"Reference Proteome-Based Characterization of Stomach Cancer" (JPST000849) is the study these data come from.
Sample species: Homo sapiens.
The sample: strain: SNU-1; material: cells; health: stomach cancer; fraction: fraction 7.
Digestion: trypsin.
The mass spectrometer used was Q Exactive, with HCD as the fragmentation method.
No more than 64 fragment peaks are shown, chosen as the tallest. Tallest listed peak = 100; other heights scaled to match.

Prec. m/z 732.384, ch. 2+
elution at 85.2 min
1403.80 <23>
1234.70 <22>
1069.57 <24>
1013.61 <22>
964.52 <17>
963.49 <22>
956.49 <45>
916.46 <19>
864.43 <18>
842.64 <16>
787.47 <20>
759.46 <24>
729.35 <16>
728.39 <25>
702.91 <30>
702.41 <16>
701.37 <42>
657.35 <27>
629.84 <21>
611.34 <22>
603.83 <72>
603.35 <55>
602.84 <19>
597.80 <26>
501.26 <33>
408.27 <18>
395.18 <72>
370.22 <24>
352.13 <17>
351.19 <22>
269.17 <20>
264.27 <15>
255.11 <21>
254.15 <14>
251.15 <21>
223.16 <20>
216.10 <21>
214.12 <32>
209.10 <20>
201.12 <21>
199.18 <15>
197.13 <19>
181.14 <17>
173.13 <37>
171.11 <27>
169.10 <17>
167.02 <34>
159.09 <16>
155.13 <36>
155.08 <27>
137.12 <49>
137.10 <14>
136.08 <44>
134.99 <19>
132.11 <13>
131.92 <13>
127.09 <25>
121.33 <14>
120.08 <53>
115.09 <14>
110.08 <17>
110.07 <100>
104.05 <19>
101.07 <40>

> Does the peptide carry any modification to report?
Yes. The peptide carries the following: a heavy SILAC label on K13.

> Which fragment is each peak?
y1 +K[Label:13C(6)15N(2)] = 155.13; y2 +N = 269.17; y3 +T = 370.22; y4 +M = 501.26; y6 +GV = 657.35; y7 +A = 728.39; y9 +DI = 956.49; y11++ +HL = 603.83; b3 +WAH = 395.18; b8 = 864.43; b9 +V = 963.49; y1-H2O = 137.12; imm(M) = 104.05; imm(H) = 110.07; imm(W) = 159.09

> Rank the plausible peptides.
WAHLDIAGVMTNK[Label:13C(6)15N(2)]
P(correct): 0.99

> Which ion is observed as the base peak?
The signal at m/z 110.07 corresponds to imm(H), namely the immonium ion of histidine.